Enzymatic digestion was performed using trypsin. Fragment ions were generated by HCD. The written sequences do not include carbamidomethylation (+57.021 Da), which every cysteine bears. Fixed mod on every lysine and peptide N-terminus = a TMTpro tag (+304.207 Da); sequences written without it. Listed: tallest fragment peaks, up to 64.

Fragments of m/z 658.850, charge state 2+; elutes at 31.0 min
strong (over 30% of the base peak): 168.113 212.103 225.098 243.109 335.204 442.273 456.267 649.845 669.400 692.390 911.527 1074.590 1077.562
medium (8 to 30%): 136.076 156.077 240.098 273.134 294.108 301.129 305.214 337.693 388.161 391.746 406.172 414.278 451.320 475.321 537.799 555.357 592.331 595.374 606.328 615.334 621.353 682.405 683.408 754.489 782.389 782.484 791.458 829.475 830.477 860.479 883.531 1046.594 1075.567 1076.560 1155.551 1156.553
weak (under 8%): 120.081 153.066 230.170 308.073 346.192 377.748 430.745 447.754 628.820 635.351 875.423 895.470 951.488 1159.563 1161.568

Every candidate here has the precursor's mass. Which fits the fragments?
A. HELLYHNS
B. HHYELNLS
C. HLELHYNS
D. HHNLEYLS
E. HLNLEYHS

E: HLNLEYHS.

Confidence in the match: 99%
Peak annotations: 911.527 [b5], 1074.590 [b6], 243.109 [y2], 456.267 [b5^2+], 442.273 [b1], 649.845 [p-H2O^2+], 225.098 [y2-H2O], 669.400 [b3], 782.484 [b4], 391.746 [b4^2+], 301.129 [int YH], 1046.594 [a6], 406.172 [y3], 555.357 [b2], 606.328 [b7^2+], 537.799 [b6^2+], 136.076 [Imm-Y], 273.134 [int YH-CO], 883.531 [a5], 388.161 [y3-H2O], 414.278 [a1], 305.214 [whole tag], 754.489 [a4], 875.423 [y7], 447.754 [b5-NH3^2+]